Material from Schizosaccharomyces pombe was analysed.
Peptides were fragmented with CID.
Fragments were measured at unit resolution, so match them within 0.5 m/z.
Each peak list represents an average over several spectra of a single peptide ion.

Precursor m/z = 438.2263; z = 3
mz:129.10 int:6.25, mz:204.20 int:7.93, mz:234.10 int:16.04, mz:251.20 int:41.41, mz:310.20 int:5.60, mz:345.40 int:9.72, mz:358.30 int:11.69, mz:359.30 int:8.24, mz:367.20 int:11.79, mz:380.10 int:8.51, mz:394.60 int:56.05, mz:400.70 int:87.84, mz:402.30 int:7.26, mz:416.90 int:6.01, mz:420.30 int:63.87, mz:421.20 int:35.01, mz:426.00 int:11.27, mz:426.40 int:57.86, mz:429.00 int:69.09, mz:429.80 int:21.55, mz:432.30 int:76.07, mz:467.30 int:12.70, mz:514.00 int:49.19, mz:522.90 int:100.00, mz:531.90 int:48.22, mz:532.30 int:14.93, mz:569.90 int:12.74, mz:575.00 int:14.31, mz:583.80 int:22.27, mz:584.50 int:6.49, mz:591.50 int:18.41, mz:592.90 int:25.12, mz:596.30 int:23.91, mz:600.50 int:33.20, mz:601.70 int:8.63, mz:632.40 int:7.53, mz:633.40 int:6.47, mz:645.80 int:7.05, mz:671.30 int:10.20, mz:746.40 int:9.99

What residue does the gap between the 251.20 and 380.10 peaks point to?
The difference is 128.90, which corresponds to glutamate (E), residue mass 129.04.

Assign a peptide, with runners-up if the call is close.
IHESLHTQGYK, 99%

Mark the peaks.
310.20 y(2), 367.20 y(3), 596.30 y(5), 531.90 y(9)^2+, 600.50 y(10)^2+, 251.20 b(2), 380.10 b(3), 583.80 b(10)^2+, 129.10 y(1)-18, 358.30 y(6)-18^2+, 591.50 y(10)-18^2+, 575.00 b(10)-18^2+, 400.70 y(10)^3+ or b(7)-18^2+, 467.30 b(4) or y(8)^2+, 432.30 precursor-18^3+

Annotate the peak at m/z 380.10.
The peak at m/z 380.10 belongs to b(3), i.e. the first 3 residues (IHE), charge 1+.

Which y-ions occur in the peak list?
y2, y3, y5, y9 and y10.